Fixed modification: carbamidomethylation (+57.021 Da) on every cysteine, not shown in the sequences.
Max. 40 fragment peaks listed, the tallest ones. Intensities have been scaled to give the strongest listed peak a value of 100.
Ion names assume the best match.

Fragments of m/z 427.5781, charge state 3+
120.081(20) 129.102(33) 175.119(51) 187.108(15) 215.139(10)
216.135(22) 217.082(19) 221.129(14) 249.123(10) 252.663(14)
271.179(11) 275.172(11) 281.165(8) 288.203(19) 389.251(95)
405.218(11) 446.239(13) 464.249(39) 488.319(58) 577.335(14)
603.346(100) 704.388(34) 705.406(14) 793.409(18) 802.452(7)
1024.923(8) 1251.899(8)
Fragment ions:
y1: 175.119
y2: 288.203
y3: 389.251
y4: 488.319
y5: 603.346
y6: 704.388
b2: 216.135
b4: 464.249
b5: 577.335
b7: 793.409
y2-17: 271.179
b4-18: 446.239
IT internal: 215.139
TD internal: 217.082
TF-28 internal: 221.129
TF internal: 249.123
Imm-F: 120.081
Candidate: SKTFITDVTLR, confident
PTMs: none | Formula: C57H97N15O18 | Bonds covered: 8 of 10 | Source protein: Oxaloacetate decarboxylase alpha subunit (lpg0466, Q5ZYA6) | Species: Legionella pneumophila | Measured neutral mass: 1279.712 Da

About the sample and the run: Species in the dataset: Legionella pneumophila subsp. pneumophila and Legionella pneumophila subsp. pneumophila str. Philadelphia 1. StrepXT affinity purification, SDS-PAGE, gel band excision, digestion, LC-MS/MS on Orbitrap Exploris 240. Experimental condition: strain: Philadelphia 1 (ATCC 33152); extract: StrepXT affinity purification, SDS-PAGE gel band. The proteins had been digested by trypsin. Spectra were acquired on Orbitrap Exploris 240.